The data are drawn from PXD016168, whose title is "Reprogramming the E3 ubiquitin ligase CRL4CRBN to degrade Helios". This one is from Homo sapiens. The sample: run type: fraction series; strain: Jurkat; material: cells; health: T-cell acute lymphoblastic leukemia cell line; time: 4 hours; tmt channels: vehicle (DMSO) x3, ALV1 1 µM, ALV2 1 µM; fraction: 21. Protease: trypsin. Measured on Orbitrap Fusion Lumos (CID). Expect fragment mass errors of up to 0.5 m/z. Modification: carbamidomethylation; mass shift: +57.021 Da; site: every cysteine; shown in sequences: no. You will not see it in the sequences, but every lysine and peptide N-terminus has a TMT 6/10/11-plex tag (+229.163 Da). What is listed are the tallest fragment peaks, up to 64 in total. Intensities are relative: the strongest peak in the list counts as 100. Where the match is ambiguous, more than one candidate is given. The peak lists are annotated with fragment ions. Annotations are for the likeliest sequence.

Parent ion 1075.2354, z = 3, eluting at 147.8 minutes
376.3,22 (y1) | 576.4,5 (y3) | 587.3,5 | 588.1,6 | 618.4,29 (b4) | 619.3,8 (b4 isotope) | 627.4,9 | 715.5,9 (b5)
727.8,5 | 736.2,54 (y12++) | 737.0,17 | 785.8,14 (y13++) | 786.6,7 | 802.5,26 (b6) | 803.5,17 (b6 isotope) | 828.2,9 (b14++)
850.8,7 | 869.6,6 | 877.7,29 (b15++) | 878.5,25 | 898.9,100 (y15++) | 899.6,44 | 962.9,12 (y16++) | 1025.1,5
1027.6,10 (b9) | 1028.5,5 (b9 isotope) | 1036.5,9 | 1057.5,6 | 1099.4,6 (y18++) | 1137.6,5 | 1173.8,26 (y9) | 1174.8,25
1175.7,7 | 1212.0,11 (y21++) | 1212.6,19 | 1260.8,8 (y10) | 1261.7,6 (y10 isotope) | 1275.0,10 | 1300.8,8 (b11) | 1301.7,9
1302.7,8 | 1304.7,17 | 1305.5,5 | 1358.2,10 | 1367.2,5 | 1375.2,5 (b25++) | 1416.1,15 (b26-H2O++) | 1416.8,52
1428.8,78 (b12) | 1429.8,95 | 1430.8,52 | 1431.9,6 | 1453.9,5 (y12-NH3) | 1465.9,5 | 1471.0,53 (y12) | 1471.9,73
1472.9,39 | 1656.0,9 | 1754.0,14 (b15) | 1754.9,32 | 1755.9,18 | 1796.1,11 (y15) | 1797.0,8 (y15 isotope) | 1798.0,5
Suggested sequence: SEATPSPGACLQPEVPLSPAEQATTVK
Confidence in the match: almost certain
Theoretical neutral mass: 3222.6848 Da; Error: -0.1 ppm; Bonds covered: 13 of 26; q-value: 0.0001